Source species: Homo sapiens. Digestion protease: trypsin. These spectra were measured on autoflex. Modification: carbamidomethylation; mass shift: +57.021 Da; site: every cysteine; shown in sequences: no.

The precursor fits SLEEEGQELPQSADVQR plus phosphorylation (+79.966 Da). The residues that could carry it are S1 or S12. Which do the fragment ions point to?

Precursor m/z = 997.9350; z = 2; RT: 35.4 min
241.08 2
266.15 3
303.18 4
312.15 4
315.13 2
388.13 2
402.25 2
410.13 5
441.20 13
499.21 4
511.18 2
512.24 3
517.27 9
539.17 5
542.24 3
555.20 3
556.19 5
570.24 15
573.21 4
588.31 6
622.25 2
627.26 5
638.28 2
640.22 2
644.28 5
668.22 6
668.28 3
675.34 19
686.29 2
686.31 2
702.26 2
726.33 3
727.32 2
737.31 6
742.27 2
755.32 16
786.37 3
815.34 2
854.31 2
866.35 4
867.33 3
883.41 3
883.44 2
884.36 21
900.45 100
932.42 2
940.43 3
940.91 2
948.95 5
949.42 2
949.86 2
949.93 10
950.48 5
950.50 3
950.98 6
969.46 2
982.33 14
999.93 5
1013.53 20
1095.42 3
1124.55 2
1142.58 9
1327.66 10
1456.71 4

So it is S1: S[Phospho]LEEEGQELPQSADVQR. S1 accounts for y6+ at 675.34, y8+ at 900.45 and y9+ at 1013.53, which S12 cannot do.

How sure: 99%
Fragment assignments:
312.15 → b3-H3PO4+
315.13 → int EGQ
388.13 → int EEE
402.25 → y3+
410.13 → b3+
441.20 → b4-H3PO4+
499.21 → int PQSAD
511.18 → a4+
517.27 → y4+
539.17 → b4+
570.24 → b5-H3PO4+
588.31 → y5+
627.26 → b6-H3PO4+
640.22 → a5+
668.22 → b5+
675.34 → y6+
755.32 → b7-H3PO4+
786.37 → y7-NH3+
884.36 → b8-H3PO4+
900.45 → y8+
948.95 → p-H3PO4++
982.33 → b8+
1013.53 → y9+
1095.42 → b9+
1142.58 → y10+
1327.66 → y12+
1456.71 → y13+